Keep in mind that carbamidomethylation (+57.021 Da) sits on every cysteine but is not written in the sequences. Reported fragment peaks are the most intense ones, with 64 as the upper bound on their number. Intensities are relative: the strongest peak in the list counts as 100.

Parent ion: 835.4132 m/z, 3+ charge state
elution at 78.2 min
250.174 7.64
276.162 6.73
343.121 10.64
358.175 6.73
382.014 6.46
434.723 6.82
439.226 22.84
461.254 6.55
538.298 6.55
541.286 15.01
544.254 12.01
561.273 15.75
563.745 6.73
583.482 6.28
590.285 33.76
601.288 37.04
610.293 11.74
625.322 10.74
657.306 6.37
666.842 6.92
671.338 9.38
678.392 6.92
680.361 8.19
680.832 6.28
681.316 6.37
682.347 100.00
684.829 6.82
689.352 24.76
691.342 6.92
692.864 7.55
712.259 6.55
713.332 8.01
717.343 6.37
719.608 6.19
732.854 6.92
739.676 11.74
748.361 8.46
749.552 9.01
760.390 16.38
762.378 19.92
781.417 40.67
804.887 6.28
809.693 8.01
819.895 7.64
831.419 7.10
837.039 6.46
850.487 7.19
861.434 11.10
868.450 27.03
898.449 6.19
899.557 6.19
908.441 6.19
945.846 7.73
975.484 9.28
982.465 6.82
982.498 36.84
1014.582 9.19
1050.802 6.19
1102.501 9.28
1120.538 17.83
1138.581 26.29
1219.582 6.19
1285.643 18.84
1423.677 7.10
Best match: LSM(+15.99)IEVATDGSVFGVNSVGSVYTR [99%]
PTMs: oxidation on M3
Elemental formula: C108H174N28O38S
Monoisotopic mass: 2503.2265 Da
Error: -3.5 ppm
Matched intensity: 56%
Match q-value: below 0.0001
Fragment annotation: 276.162: y2; 434.723: y8^2; 439.226: y3; 538.298: y4; 541.286: y10^2; 561.273: y11-17^2; 590.285: b5; 625.322: y5; 671.338: b6-18; 682.347: y6; 689.352: b6; 692.864: y13^2; 760.390: b7; 781.417: y7; 861.434: b8; 868.450: y8; 908.441: y18^2; 982.498: y9; 1102.501: b11-18; 1138.581: y11; 1219.582: b12; 1285.643: y12; 1423.677: b14

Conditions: Digestion of the proteins employed trypsin. The mass spectrometer used for acquisition was timsTOF Pro.